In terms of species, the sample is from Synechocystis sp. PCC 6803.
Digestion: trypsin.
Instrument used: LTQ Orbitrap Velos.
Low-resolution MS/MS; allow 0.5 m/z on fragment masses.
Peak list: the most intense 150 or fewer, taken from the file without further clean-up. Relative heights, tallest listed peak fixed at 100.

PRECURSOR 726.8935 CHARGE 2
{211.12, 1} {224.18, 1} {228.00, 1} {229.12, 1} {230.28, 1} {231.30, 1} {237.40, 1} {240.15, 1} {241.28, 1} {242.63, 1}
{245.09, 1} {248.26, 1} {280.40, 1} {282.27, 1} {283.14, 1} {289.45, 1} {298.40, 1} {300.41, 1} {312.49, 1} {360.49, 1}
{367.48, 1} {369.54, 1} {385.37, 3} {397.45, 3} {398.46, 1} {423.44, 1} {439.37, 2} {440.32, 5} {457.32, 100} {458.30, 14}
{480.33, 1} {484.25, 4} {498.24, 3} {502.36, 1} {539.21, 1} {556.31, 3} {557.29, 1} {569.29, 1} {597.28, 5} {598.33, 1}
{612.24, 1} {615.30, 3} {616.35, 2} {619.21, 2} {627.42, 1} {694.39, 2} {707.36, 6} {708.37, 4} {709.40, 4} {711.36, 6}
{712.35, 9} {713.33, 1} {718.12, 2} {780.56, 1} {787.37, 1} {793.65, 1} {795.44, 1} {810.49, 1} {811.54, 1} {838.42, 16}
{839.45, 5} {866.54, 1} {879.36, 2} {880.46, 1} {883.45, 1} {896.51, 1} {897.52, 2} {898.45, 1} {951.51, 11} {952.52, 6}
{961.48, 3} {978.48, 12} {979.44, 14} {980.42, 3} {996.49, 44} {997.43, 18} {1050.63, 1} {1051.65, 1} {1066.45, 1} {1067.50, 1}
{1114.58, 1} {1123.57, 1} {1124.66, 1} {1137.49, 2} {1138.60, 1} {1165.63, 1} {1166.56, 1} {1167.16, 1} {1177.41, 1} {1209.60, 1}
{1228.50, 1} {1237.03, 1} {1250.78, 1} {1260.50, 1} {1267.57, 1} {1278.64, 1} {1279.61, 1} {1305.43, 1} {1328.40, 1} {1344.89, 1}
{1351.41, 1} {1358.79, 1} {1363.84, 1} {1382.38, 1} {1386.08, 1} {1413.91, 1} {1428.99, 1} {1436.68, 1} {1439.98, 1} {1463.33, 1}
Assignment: TDVSVLNPAVPANR, 99%
PTMs: none; Chemical formula: C62H105N19O21; Precursor error: -0.5 ppm; Explained intensity: 82%; Backbone bonds with an ion: 4 of 13; Neutral mass: 1451.772 Da; Residues the ladder does not order: T1-V5, N7-A9, P11-R14
Fragment assignments: 440.32 is y4-17; 457.32 is y4; 458.30 is y4 iso1; 484.25 is b5-18; 556.31 is y5; 557.29 is y5 iso1; 597.28 is b6-18; 598.33 is b6-18 iso1; 615.30 is b6; 707.36 is y7-17; 711.36 is b7-18; 712.35 is b7-17; 713.33 is b7-17 iso1; 838.42 is y8; 839.45 is y8 iso1; 897.52 is b9; 898.45 is b9 iso1; 951.51 is y9; 952.52 is y9 iso1; 978.48 is b10-18; 979.44 is b10-17; 980.42 is b10-17 iso1; 996.49 is b10; 997.43 is b10 iso1